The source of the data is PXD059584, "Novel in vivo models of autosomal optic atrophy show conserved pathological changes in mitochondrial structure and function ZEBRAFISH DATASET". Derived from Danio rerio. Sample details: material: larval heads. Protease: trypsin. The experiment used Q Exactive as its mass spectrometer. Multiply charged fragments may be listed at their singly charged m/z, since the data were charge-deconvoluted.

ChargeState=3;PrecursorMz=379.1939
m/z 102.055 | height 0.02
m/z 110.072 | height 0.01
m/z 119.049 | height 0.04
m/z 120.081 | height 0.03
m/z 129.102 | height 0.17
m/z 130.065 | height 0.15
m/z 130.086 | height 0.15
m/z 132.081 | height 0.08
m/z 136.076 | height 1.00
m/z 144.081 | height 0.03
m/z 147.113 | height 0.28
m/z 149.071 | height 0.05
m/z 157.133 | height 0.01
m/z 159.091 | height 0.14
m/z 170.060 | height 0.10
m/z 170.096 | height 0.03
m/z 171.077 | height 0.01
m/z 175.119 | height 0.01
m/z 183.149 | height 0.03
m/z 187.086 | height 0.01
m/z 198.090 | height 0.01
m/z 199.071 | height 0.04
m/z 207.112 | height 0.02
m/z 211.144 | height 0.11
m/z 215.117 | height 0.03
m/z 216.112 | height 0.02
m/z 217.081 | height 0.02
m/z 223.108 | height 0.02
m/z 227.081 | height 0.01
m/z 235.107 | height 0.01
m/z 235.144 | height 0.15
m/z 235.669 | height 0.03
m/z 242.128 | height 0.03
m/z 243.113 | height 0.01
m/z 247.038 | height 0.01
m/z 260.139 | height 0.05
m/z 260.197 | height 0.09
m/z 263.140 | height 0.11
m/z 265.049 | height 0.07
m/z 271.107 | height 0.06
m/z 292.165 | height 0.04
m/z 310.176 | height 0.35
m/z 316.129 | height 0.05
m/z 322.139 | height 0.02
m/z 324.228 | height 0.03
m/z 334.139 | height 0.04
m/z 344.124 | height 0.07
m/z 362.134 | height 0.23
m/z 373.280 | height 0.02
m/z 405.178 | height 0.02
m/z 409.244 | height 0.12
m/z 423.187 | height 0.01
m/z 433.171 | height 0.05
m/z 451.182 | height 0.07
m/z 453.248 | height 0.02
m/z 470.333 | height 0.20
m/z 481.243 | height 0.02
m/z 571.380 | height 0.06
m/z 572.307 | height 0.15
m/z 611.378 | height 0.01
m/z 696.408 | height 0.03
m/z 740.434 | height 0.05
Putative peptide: ESYAIYVYK
Chance of being right: 0.99
Molecular formula: C55H78N10O16
Calculated mass: 1134.5597 Da
Precursor mass error: +0.1 ppm
Intensity explained: 61%
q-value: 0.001
Matched peaks:
102.055 a1
129.102 y1-H2O
130.086 y1-NH3
136.076 Y immonium
147.113 y1
199.071 b2-H2O
207.112 int(YA-CO)
217.081 b2
235.107 int(YA)
235.144 int(YV-CO)
263.140 int(YV)
292.165 y2-H2O
310.176 y2
322.139 int(SYA)
362.134 b3-H2O
409.244 y3
423.187 a4
433.171 b4-H2O
451.182 b4
572.307 y4